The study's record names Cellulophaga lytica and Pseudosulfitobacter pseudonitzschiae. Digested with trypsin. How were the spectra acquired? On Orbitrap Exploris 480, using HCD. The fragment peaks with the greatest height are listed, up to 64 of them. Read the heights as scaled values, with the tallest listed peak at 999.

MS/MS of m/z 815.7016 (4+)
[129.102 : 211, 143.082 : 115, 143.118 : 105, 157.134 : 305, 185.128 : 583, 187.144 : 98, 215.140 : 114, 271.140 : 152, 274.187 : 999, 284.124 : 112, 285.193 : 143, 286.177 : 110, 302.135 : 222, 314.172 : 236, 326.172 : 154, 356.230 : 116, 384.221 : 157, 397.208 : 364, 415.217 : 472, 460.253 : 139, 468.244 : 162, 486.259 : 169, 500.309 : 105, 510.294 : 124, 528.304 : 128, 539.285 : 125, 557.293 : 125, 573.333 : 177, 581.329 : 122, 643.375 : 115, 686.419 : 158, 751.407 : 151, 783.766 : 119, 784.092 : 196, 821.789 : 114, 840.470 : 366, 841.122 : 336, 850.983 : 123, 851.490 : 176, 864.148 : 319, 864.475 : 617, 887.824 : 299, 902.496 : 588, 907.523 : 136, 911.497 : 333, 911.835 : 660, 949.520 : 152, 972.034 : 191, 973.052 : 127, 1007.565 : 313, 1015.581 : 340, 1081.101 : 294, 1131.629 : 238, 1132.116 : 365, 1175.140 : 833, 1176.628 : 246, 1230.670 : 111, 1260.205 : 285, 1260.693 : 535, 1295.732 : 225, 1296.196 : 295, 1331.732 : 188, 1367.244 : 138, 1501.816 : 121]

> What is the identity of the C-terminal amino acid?
Residue: arginine (R).

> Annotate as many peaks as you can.
- int(AA), 143.082
- a2, 157.134
- b2, 185.128
- int(TL-CO), 187.144
- int(TL), 215.140
- int(AAAG), 271.140
- y2, 274.187
- int(AET-H2O), 284.124
- a3, 286.177
- int(AET), 302.135
- b3, 314.172
- b4-H2O, 397.208
- b4, 415.217
- y4, 460.253
- a5, 500.309
- b5-H2O, 510.294
- b5, 528.304
- y5, 573.333
- b6-H2O, 581.329
- y12^2, 643.375
- y6, 686.419
- y14^2, 751.407
- y22^3, 783.766
- y24^3, 840.470
- y16^2, 850.983
- y16^2 isotope, 851.490
- y25^3, 864.148
- y26^3, 887.824
- y8, 902.496
- y17^2, 907.523
- y27^3, 911.497
- y27^3 isotope, 911.835
- y18^2, 972.034
- y19^2, 1007.565
- y9, 1015.581
- y20^2, 1081.101
- y21^2, 1131.629
- y22^2, 1175.140
- y24^2, 1260.205
- y25^2, 1295.732
- y14, 1501.816

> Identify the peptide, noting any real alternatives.
IAETLAAAGISTFAELAKTDAAKISEIIADVR
Match probability: 99%